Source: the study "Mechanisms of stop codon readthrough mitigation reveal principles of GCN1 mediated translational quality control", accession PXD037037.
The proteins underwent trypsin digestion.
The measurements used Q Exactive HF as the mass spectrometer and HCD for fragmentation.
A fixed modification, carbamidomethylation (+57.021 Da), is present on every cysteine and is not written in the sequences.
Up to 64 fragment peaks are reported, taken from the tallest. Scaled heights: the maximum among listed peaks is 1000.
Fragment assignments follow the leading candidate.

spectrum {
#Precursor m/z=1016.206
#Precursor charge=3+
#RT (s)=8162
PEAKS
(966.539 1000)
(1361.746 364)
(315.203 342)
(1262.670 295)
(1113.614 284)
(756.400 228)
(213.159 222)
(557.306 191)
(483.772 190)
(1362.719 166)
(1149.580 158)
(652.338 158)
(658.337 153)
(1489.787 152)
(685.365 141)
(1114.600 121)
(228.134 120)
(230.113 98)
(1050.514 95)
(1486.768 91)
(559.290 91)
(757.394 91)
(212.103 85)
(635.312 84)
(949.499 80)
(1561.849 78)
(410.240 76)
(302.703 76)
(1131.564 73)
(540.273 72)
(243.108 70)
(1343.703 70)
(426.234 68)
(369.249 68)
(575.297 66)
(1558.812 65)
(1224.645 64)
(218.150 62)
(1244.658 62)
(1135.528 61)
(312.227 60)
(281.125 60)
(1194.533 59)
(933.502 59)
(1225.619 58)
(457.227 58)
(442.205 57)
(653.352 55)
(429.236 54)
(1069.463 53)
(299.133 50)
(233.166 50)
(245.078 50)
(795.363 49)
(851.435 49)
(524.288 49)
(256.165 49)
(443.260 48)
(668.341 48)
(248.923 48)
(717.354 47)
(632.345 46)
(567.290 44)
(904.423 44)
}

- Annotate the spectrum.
  y2 218.150; y3 315.203; y4 443.260; y5 557.306; y6 685.365; y7 756.400; y9 966.539; y9++ 483.772; y10 1113.614; y14 1486.768; y18++ 949.499; b2 213.159; b3 312.227; b4 369.249; b9 933.502; b11 1149.580; b11++ 575.297; b12 1262.670; b13 1361.746; b14 1489.787; y4-NH3 426.234; y5-NH3 540.273; y6-NH3 668.341; y11-NH3 1224.645; b11-H2O 1131.564; b12-H2O 1244.658; int(TQ-H2O) 212.103; int(VQ) 228.134; int(TQ) 230.113; int(QN) 243.108; int(VGV) 256.165; int(PLAQ) 410.240; int(DTLV) 429.236; int(AQNQ) 442.205; int(PLAQNQ) 652.338

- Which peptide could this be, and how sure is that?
  * VLVGVNVDHDTLVQAGSTQFPLAQNQPAK 99%

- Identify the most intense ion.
  m/z 966.539 is y9: the last 9 residues (PLAQNQPAK), charge 1+.

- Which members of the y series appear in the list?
  y2, y3, y4, y5, y6, y7, y9, y10, y14 and y18.

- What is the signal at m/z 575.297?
  At m/z 575.297 the ion is b11++, which denotes the first 11 residues (VLVGVNVDHDT), charge 2+.